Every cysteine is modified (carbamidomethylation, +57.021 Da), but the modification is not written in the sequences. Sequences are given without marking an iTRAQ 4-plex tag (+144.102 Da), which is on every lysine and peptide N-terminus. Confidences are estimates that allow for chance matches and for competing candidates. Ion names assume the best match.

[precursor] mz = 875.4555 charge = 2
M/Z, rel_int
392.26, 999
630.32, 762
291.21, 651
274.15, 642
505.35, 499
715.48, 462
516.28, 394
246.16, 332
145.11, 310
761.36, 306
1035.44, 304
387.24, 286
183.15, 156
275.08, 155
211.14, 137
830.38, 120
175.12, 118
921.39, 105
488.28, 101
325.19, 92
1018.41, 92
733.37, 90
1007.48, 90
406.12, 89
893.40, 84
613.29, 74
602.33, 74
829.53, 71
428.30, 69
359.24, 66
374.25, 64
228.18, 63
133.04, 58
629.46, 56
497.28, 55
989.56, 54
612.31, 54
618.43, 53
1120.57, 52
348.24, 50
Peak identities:
- y1, 291.21
- y2, 392.26
- y3, 505.35
- y4, 618.43
- y5, 715.48
- y6, 829.53
- y7, 989.56
- b1, 274.15
- b2, 387.24
- b3, 516.28
- b4, 630.32
- b5, 761.36
- b6, 921.39
- b7, 1035.44
- y2-H2O, 374.25
- b4-H2O, 612.31
- b4-NH3, 613.29
- b7-NH3, 1018.41
- a1, 246.16
- a2, 359.24
- a3, 488.28
- a4, 602.33
- a5, 733.37
- a6, 893.40
- int(PI-CO), 183.15
- int(PI), 211.14
- int(CN), 275.08
- int(NPI), 325.19
- int(NMC), 406.12
- immonium C(cam), 133.04
- tag ion, 145.11
Suggested sequence: ELENMCNPIITK
Confidence: near certain, 99%
PTMs: only the fixed ones; Formula: C69[13C]6H128N18[15N]2O23S2; Theoretical neutral mass: 1748.9045 Da; Matched intensity: 92%; Observed mass: 1748.896 Da; Order not fixed by the main ion series: none

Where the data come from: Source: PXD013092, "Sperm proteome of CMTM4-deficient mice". Organism(s): Mus musculus. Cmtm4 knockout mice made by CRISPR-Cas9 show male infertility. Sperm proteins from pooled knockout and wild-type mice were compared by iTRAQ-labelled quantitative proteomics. Sample details: material: sperm; itraq mix: Cmtm4 knockout and wild type. The enzyme used for digestion was trypsin. Measurements were performed with Q Exactive as the instrument.